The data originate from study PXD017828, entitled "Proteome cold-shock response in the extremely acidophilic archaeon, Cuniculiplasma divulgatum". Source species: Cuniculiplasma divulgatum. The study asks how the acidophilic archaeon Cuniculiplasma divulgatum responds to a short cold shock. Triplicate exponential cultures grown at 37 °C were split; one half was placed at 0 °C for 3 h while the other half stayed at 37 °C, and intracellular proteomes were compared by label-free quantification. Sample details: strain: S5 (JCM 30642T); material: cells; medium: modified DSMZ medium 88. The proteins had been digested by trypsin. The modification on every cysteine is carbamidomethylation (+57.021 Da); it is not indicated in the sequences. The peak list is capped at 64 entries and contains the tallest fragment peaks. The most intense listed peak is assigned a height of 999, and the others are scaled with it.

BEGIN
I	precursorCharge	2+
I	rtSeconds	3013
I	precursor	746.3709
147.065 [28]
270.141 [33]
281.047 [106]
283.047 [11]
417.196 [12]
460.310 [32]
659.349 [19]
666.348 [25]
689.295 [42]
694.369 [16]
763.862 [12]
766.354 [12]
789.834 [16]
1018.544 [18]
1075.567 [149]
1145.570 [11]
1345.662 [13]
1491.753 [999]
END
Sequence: SSIEGEDNTVSLIK
How sure: fairly confident
Molecular formula: C62H106N16O26
Calculated mass: 1490.7464 Da
Mass error: -12.8 ppm
Explained intensity: 82%
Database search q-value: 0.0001
Measured neutral mass: 1490.727 Da
Residues the ladder does not order: I3-E4, E6-V10, S11-I13
Fragment matches: 460.310 is y4 | 1018.544 is y9 | 1075.567 is y10 | 659.349 is y12++ | 417.196 is b4 | 1345.662 is b13 | 270.141 is b3-H2O | 1491.753 is precursor